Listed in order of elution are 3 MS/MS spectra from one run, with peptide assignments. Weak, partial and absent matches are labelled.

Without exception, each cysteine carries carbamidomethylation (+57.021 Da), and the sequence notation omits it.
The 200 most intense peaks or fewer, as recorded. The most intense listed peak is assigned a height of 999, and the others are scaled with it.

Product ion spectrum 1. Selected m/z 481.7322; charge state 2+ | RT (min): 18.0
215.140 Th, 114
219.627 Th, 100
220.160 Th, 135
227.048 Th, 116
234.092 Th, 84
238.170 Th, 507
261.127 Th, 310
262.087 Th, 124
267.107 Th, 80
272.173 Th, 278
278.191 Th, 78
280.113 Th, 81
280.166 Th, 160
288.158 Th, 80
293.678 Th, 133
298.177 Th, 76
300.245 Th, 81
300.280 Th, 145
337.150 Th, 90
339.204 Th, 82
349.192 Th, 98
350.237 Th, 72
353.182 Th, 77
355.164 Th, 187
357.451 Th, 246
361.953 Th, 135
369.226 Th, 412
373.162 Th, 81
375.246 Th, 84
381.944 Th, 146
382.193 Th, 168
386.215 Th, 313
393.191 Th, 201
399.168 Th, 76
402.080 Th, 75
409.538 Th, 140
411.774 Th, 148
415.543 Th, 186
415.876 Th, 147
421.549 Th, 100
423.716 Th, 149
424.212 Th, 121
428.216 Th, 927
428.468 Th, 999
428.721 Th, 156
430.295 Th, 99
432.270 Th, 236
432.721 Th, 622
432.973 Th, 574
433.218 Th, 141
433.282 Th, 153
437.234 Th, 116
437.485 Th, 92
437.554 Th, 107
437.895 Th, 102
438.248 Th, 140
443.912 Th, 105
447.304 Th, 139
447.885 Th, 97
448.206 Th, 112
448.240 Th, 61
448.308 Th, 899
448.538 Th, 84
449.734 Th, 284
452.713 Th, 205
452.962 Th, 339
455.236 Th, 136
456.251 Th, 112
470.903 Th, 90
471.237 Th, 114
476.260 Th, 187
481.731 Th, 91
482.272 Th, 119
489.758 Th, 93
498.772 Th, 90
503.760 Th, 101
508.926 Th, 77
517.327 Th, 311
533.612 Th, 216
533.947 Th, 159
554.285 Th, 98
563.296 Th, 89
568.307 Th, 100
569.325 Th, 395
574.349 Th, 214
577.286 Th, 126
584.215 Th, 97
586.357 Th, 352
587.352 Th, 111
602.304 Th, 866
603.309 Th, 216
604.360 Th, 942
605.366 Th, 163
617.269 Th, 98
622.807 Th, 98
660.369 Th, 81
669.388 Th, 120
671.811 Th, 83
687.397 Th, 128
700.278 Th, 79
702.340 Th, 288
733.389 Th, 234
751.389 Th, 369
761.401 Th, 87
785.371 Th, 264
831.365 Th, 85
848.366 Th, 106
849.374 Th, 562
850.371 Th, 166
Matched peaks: {"220.16": "y2-H2O", "238.17": "y2", "261.13": "b2", "280.17": "int. PLS-H2O", "298.18": "int. PLS", "430.30": "y4-H2O", "448.31": "y4", "449.73": "precursor-CH4SO++", "481.73": "precursor++", "517.33": "y5-H3PO4", "604.36": "y6-H3PO4", "605.37": "y6-H3PO4 iso1", "702.34": "y6", "785.37": "y7-CH4SO", "831.37": "y7-H2O", "849.37": "y7", "850.37": "y7 iso1"}
Best candidate: IM[+15.9949]SS[+79.9663]PLSK[+4.0251], 95%

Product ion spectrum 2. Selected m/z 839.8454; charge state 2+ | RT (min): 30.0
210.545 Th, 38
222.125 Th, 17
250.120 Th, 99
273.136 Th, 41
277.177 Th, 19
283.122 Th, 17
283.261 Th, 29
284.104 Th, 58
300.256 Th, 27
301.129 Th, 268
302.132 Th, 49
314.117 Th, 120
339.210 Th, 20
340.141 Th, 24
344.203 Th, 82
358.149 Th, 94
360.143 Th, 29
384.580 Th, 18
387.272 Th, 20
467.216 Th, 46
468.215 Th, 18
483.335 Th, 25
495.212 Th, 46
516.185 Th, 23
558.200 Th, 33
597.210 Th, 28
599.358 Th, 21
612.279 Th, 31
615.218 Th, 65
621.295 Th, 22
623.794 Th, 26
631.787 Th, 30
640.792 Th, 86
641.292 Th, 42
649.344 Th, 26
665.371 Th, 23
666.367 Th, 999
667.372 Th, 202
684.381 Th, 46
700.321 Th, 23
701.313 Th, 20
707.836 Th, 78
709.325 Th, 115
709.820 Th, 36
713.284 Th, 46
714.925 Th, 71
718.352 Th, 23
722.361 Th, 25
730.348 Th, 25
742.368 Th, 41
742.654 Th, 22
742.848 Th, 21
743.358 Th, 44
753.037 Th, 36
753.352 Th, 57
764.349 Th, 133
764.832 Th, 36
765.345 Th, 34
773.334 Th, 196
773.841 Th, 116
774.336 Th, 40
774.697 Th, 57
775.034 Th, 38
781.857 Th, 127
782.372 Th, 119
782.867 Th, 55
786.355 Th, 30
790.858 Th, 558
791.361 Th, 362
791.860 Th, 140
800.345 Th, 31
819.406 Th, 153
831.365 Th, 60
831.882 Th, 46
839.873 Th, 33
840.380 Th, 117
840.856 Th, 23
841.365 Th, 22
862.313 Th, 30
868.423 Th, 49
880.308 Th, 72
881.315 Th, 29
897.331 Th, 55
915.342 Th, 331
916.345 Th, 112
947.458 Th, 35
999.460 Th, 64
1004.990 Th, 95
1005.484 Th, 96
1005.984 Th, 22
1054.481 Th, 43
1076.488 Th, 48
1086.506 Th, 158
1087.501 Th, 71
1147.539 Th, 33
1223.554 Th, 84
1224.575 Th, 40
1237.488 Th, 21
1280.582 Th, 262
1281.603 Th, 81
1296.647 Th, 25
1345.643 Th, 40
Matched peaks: {"273.14": "a2", "283.12": "b2-H2O", "301.13": "b2", "302.13": "b2 iso1", "340.14": "b3-H2O", "344.20": "y2", "358.15": "b3", "467.22": "a4", "468.22": "a4 iso1", "495.21": "b4", "612.28": "y11-H3PO4++", "640.79": "y12-H3PO4++", "641.29": "y12-H3PO4++ iso1", "666.37": "y6-H3PO4", "667.37": "y6-H3PO4 iso1", "709.33": "y13-H3PO4++", "713.28": "b6", "764.35": "y6", "790.86": "precursor-H3PO4++", "791.36": "precursor-H3PO4++ iso1", "791.86": "precursor-H3PO4++ iso2", "868.42": "y8-H3PO4", "897.33": "b8-H2O", "915.34": "b8", "916.35": "b8 iso1", "999.46": "y9-H3PO4", "1086.51": "y10-H3PO4", "1087.50": "y10-H3PO4 iso1", "1223.55": "y11-H3PO4", "1280.58": "y12-H3PO4"}
Best candidate: YHGHSMSDPGVS[+79.9663]YR[+6.0201], 99%

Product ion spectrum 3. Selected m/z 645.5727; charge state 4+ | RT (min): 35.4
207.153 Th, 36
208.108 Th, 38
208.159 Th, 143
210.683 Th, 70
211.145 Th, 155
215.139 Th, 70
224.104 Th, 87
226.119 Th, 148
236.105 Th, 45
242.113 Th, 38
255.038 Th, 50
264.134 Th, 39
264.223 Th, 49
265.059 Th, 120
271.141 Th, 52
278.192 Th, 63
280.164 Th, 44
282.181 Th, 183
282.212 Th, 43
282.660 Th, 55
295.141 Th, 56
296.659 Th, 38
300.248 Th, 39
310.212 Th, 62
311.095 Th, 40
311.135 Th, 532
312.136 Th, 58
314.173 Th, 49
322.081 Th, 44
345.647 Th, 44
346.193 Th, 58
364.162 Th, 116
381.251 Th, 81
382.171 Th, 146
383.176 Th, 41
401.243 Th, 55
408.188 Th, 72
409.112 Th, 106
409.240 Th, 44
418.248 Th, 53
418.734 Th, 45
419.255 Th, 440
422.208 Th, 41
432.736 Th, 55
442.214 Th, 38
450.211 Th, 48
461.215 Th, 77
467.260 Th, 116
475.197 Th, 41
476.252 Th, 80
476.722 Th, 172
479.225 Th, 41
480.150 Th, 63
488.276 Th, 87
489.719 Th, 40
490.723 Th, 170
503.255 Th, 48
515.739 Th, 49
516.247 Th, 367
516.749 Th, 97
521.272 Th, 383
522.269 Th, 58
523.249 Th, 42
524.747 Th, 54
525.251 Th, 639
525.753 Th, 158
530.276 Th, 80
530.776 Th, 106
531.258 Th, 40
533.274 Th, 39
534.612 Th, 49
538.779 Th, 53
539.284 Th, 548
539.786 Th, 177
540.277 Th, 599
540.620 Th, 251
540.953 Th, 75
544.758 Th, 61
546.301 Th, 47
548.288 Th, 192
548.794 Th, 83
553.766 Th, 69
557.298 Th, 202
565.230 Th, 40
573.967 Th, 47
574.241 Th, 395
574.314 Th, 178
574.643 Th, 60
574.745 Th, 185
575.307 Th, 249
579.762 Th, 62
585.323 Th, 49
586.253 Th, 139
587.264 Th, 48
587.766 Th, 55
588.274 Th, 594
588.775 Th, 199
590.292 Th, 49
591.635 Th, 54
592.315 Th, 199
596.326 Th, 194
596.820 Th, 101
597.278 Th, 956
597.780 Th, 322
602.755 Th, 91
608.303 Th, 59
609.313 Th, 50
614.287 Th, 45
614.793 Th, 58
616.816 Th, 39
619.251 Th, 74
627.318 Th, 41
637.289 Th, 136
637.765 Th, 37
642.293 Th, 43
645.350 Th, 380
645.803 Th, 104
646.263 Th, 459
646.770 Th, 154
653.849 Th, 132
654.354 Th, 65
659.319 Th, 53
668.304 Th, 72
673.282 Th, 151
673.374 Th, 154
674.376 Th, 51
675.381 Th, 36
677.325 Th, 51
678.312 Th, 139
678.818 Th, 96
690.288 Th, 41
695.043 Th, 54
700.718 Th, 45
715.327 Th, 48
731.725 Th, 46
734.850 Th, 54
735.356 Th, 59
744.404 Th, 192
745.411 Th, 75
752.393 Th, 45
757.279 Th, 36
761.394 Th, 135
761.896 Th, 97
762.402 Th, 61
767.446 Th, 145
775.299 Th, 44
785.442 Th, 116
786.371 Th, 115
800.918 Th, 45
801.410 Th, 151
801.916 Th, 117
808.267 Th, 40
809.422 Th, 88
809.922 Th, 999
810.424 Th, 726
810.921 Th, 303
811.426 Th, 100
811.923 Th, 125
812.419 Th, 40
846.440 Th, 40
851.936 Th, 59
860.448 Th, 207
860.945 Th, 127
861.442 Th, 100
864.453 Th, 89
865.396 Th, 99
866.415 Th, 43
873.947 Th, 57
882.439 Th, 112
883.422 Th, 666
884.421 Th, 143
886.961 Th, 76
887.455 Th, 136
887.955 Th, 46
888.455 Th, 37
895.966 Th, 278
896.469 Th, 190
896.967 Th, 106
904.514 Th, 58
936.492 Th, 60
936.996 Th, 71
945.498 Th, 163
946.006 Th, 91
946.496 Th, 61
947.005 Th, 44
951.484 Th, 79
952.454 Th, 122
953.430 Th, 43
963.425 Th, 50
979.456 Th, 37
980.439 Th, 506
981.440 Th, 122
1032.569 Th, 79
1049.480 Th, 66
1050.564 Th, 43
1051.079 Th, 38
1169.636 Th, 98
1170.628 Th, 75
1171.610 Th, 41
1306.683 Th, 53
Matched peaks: {"255.04": "b2", "264.22": "y2", "310.21": "int. PLV", "381.25": "int. PLVA", "382.17": "b4-H3PO4", "383.18": "b4-H3PO4 iso1", "450.21": "int. PSQH", "479.23": "b5-H3PO4", "480.15": "b4", "540.28": "y13+++", "573.97": "y14+++", "585.32": "y9++", "592.32": "b6-H3PO4", "653.85": "y10++", "654.35": "y10++ iso1", "690.29": "b6", "700.72": "y18+++", "715.33": "int. PSQHHQ", "752.39": "y12-H2O++", "761.39": "y12++", "761.90": "y12++ iso1", "762.40": "y12++ iso2", "800.92": "y13-H2O++", "801.41": "y13-NH3++", "801.92": "y13-NH3++ iso1", "809.92": "y13++", "810.42": "y13++ iso1", "810.92": "y13++ iso2", "811.43": "y13++ iso3", "851.94": "y14-NH3++", "860.45": "y14++", "860.95": "y14++ iso1", "861.44": "y14++ iso2", "886.96": "y15-H2O++", "887.46": "y15-NH3++", "887.96": "y15-NH3++ iso1", "888.46": "y15-NH3++ iso2", "895.97": "y15++", "896.47": "y15++ iso1", "896.97": "y15++ iso2", "904.51": "y7", "936.49": "y16-H2O++", "937.00": "y16-H2O++ iso1", "945.50": "y16++", "946.01": "y16++ iso1", "1032.57": "y8", "1050.56": "y18++", "1169.64": "y9", "1306.68": "y10"}
Best candidate: SS[+79.9663]PQPLVATPSQHHQQQQQQIK[+4.0251], 55% or S[+79.9663]SPQPLVATPSQHHQQQQQQIK[+4.0251], 35%
Positional isomers that this scan does not fully resolve.

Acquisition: Taxonomy: Homo sapiens. Sample details: strain: Jurkat (CD22BBz CAR clone) co-incubated with NALM6; material: cells; time: 15 min co-incubation; extract: phosphopeptides (TiO2 and Fe-NTA enrichment); fraction: high pH fraction 5. enzyme=trypsin. The mass spectrometer used was Q Exactive HF-X, with HCD as the fragmentation method.